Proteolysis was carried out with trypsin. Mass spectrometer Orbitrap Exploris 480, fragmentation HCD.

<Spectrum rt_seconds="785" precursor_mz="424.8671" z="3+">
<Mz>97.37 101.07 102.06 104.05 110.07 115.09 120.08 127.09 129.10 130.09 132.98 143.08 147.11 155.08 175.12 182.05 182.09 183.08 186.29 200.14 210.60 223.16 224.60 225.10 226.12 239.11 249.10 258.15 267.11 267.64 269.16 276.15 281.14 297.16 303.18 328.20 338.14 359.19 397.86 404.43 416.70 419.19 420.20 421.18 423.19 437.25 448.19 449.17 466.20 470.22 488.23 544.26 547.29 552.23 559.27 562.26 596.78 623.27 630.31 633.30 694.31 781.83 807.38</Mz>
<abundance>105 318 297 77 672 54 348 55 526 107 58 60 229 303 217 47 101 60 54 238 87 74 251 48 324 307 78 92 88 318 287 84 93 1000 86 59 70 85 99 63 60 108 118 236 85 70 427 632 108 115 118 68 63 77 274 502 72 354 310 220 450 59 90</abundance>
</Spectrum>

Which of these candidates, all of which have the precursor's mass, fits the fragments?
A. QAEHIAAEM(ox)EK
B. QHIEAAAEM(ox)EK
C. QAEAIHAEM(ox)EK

A: QAEHIAAEM(ox)EK. Matches (b and y ions) = 8 for A, 6 for B and 5 for C.

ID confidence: 99%
Identified fragments: 101.07 -> a1; 102.06 -> E immonium; 104.05 -> M immonium; 110.07 -> H immonium; 115.09 -> int(AA-CO); 129.10 -> y1-H2O; 130.09 -> y1-NH3; 143.08 -> int(AA); 147.11 -> y1; 182.09 -> b2-H2O; 183.08 -> b2-NH3; 224.60 -> b4-H2O++; 239.11 -> int(EH-CO); 249.10 -> int(EH-H2O); 258.15 -> y2-H2O; 267.11 -> int(EH); 276.15 -> y2; 281.14 -> b5-H2O++; 338.14 -> int(AEH); 359.19 -> y3-CH4SO; 416.70 -> b8-H2O++; 419.19 -> p-NH3+++; 423.19 -> y3; 448.19 -> b4-H2O; 449.17 -> b4-NH3; 466.20 -> b4; 488.23 -> y4-CH4SO; 552.23 -> y4; 559.27 -> y5-CH4SO; 562.26 -> b5-NH3; 623.27 -> y5; 630.31 -> y6-CH4SO; 633.30 -> b6-NH3; 694.31 -> y6; 807.38 -> y7